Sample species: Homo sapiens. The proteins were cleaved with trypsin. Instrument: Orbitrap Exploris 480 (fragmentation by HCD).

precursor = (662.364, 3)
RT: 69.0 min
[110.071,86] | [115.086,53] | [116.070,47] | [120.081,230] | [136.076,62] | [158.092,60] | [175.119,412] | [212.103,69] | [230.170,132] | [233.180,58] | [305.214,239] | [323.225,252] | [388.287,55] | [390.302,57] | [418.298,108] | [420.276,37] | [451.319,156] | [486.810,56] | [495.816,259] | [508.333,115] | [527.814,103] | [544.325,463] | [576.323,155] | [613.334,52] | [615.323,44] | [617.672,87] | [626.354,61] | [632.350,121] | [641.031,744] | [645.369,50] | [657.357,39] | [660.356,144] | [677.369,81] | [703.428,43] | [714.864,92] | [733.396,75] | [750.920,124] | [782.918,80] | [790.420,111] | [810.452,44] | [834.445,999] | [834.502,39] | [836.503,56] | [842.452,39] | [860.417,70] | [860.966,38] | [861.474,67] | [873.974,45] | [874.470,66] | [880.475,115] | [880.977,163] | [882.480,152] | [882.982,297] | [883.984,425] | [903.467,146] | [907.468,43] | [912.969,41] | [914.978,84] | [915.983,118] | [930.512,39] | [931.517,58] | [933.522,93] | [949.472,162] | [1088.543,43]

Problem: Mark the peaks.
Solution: {"120.08": "Imm-F", "158.09": "y1-NH3", "175.12": "y1", "305.21": "whole tag", "390.30": "a1", "418.30": "b1", "576.32": "b7(2+)", "615.32": "y5-NH3", "632.35": "y5", "641.03": "prec-CH4SO(3+)", "660.36": "y11(2+)", "677.37": "b9(2+)", "703.43": "b4-CH4SO", "733.40": "y6", "782.92": "b11(2+)", "834.45": "y7", "949.47": "y8", "1088.54": "y9-NH3"}

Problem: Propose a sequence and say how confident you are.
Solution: [+304.2071]-LM[+15.9949]TTLRN[+0.9840]TTPNFVR
Probability correct: 99%
Not ruled out: nothing close

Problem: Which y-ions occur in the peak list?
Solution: y1, y5, y6, y7, y8 and y11.

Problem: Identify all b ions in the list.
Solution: b1, b7, b9 and b11.